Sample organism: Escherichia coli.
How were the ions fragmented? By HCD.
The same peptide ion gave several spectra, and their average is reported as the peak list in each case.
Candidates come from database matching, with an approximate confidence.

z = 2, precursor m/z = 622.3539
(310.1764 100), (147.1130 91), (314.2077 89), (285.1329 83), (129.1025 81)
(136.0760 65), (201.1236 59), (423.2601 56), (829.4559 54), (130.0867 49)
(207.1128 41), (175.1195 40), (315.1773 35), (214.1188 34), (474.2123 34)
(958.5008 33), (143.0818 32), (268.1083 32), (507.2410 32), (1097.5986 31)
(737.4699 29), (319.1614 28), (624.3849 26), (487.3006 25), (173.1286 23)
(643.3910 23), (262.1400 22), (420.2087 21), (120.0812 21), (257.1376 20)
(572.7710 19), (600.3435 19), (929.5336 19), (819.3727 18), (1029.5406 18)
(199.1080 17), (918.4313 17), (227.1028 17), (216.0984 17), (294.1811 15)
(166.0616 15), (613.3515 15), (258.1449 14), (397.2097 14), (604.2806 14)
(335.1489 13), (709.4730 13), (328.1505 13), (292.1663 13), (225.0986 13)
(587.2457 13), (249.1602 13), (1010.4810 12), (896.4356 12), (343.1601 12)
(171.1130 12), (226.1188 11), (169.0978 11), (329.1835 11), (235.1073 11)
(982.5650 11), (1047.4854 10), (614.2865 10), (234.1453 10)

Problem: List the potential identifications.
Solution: TGRPVLISTGDK
Certainty: 99%

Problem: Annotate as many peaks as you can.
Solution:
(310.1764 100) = n/a, (147.1130 91) = y1, (314.2077 89) = int(LIS), (285.1329 83) = n/a, (129.1025 81) = y1-H2O
(136.0760 65) = n/a, (201.1236 59) = n/a, (423.2601 56) = n/a, (829.4559 54) = n/a, (130.0867 49) = y1-NH3
(207.1128 41) = n/a, (175.1195 40) = n/a, (315.1773 35) = b3, (214.1188 34) = n/a, (474.2123 34) = n/a
(958.5008 33) = n/a, (143.0818 32) = n/a, (268.1083 32) = n/a, (507.2410 32) = y5, (1097.5986 31) = b11
(737.4699 29) = b7, (319.1614 28) = y3, (624.3849 26) = b6, (487.3006 25) = n/a, (173.1286 23) = n/a
(643.3910 23) = n/a, (262.1400 22) = y2, (420.2087 21) = y4, (120.0812 21) = n/a, (257.1376 20) = n/a
(572.7710 19) = n/a, (600.3435 19) = n/a, (929.5336 19) = y9, (819.3727 18) = n/a, (1029.5406 18) = n/a
(199.1080 17) = n/a, (918.4313 17) = n/a, (227.1028 17) = n/a, (216.0984 17) = n/a, (294.1811 15) = n/a
(166.0616 15) = n/a, (613.3515 15) = precursor-H2O++, (258.1449 14) = n/a, (397.2097 14) = n/a, (604.2806 14) = n/a
(335.1489 13) = n/a, (709.4730 13) = a7, (328.1505 13) = n/a, (292.1663 13) = n/a, (225.0986 13) = n/a
(587.2457 13) = n/a, (249.1602 13) = n/a, (1010.4810 12) = n/a, (896.4356 12) = n/a, (343.1601 12) = n/a
(171.1130 12) = n/a, (226.1188 11) = n/a, (169.0978 11) = n/a, (329.1835 11) = n/a, (235.1073 11) = n/a
(982.5650 11) = b10, (1047.4854 10) = n/a, (614.2865 10) = n/a, (234.1453 10) = n/a

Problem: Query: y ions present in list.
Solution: y1, y2, y3, y4, y5 and y9.

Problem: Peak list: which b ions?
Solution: b3, b6, b7, b10 and b11.

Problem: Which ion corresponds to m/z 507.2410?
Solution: m/z: 507.2410 | Ion: y5 | Description: the last 5 residues (STGDK), charge 1+